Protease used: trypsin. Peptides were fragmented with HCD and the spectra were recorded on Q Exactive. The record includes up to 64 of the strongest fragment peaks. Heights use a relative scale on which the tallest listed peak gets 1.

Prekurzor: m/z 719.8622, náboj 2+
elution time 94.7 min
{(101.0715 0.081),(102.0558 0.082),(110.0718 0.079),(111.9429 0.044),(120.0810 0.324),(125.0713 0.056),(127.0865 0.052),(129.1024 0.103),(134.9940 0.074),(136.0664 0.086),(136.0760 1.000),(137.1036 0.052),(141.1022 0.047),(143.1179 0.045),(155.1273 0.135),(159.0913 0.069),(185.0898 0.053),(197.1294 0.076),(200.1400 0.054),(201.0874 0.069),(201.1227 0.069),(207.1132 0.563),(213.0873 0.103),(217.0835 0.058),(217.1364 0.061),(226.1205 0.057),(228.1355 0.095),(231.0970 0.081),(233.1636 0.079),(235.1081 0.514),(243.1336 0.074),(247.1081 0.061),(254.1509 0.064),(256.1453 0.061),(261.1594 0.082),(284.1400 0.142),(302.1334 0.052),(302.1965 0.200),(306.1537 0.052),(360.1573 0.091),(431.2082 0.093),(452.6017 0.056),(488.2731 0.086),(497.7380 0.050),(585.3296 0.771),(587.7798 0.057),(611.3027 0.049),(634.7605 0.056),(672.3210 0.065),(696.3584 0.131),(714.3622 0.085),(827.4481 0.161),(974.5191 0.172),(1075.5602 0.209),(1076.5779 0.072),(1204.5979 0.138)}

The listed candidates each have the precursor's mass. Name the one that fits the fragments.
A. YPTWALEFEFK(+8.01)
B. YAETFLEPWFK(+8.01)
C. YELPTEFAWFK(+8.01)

B, sequence YAETFLEPWFK(+8.01). The number of matched b and y ions is 2 for A, 10 for B and 3 for C.

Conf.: 0.99
Assigned peaks: 136.08 is Y immonium, 585.33 is y4, 207.11 is a2, 235.11 is b2, 120.08 is F immonium, 1075.56 is y8, 302.20 is y2, 974.52 is y7, 827.45 is y6, 284.14 is internal PW, 1204.60 is y9, 155.13 is y1, 696.36 is y5-18, 213.09 is internal ET-18, 431.21 is internal PWF, 488.27 is y3, 714.36 is y5, 102.06 is E immonium, 261.16 is internal FL, 231.10 is internal ET, 233.16 is internal FL-28, 243.13 is internal LE, 201.09 is internal AE, 159.09 is W immonium, 256.15 is internal PW-28, 302.13 is internal AET